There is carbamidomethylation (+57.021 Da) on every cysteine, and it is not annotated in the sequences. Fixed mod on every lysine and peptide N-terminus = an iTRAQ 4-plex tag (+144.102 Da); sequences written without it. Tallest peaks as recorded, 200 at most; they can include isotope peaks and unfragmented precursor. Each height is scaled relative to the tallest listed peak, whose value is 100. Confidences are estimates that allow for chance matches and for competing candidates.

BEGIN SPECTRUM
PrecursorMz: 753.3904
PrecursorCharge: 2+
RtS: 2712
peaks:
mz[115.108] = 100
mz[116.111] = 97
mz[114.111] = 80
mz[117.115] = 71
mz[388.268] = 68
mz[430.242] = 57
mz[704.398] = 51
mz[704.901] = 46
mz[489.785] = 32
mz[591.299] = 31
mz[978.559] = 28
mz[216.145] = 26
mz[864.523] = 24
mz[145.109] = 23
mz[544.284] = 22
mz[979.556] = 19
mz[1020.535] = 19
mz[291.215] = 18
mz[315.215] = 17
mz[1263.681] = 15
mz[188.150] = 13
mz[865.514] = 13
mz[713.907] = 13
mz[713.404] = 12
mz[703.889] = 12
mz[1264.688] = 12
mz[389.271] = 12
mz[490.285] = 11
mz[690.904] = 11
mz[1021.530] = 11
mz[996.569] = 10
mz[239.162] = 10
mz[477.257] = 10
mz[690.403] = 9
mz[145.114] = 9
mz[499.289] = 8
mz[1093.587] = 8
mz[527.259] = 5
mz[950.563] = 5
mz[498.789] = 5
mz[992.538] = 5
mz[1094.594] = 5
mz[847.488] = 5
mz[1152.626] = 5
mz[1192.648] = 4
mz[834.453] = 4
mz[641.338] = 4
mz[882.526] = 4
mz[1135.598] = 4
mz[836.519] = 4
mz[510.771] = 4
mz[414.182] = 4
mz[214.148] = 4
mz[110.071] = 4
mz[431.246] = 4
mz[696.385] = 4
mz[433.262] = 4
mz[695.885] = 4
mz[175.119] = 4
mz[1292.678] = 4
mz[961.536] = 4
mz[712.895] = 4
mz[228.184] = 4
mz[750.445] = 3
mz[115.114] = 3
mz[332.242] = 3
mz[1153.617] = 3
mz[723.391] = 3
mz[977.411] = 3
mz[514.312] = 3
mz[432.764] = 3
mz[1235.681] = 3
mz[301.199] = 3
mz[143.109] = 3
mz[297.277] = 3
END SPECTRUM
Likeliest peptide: AVDNPPRGS(ph)PK
Probability correct: 99%
Molecular formula: C56[13C]6H105N18[15N]2O21P; Error: +1.3 ppm; Intensity explained: 75%; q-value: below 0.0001; Source protein: RNA polymerase II-associated protein 3 (Rpap3, Q9D706); Measured neutral mass: 1504.766 Da
Peak labels:
mz,ion
114.111,reporter ion
115.108,reporter ion
115.114,reporter ion
116.111,reporter ion
117.115,reporter ion
145.109,tag ion
188.150,a(1)
216.145,b(1)
291.215,y(1)
315.215,b(2)
388.268,y(2)
389.271,y(2) iso1
430.242,b(3)
431.246,b(3) iso1
432.764,y(7)-H3PO4 2+
489.785,y(8)-H3PO4 2+
490.285,y(8)-H3PO4 2+ iso1
510.771,b(9)-H3PO4 2+
514.312,y(4)-H3PO4
527.259,b(4)-NH3
544.284,b(4)
641.338,b(5)
704.398,p-H3PO4 2+
704.901,p-H3PO4 2+ iso1
864.523,y(7)-H3PO4
978.559,y(8)-H3PO4
979.556,y(8)-H3PO4 iso1
1020.535,b(9)-H3PO4
1021.530,b(9)-H3PO4 iso1
1093.587,y(9)-H3PO4
1094.594,y(9)-H3PO4 iso1
1192.648,y(10)-H3PO4

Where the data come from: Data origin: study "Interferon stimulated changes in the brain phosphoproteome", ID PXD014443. Source organism: Mus musculus. Cleavage enzyme: trypsin. MS used: Q Exactive.